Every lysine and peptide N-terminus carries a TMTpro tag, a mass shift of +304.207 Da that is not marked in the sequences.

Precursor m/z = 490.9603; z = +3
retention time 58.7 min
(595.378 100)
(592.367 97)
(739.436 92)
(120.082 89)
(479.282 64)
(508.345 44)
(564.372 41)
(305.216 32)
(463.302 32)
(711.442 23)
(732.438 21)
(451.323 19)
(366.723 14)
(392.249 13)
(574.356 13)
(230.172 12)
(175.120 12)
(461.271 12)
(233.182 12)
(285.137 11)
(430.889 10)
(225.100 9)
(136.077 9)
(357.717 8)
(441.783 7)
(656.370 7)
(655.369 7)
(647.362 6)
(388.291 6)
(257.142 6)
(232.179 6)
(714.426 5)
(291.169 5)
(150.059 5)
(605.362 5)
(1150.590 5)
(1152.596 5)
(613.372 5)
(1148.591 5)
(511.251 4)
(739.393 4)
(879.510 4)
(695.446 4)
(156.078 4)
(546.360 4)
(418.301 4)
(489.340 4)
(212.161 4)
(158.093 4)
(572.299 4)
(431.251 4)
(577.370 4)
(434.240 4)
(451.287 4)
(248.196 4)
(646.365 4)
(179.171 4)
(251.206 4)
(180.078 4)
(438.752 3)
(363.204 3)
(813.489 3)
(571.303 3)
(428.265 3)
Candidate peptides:
#1 SSIFHSGK (0.99)
Mods: only the fixed ones
Calculated mass: 1469.8488 Da
Precursor mass error: +7.0 ppm
Matched intensity: 75%
Bond coverage: 7 of 7
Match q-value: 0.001
Assignments: 595.378 = y3, 592.367 = b3, 739.436 = b4, 120.082 = immonium F, 479.282 = b2, 508.345 = y2, 564.372 = a3, 305.216 = cleaved tag, 711.442 = a4, 732.438 = y4, 451.323 = y1, 366.723 = y4^2+, 392.249 = b1, 574.356 = b3-H2O, 461.271 = b2-H2O, 285.137 = internal-FH, 225.100 = internal-HS, 357.717 = y4-H2O^2+, 257.142 = internal-FH-CO, 714.426 = y4-H2O, 879.510 = y5, 431.251 = y5-H2O^2+, 577.370 = y3-H2O, 451.287 = a2, 438.752 = b5^2+

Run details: This one is from Mus musculus. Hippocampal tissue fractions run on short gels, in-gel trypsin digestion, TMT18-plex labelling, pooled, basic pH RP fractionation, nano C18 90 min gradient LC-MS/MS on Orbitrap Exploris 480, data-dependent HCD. The sample: run type: fraction series; material: hippocampus; fraction: 14. The enzyme used for digestion was trypsin. MS/MS on Orbitrap Exploris 480, fragmentation by HCD.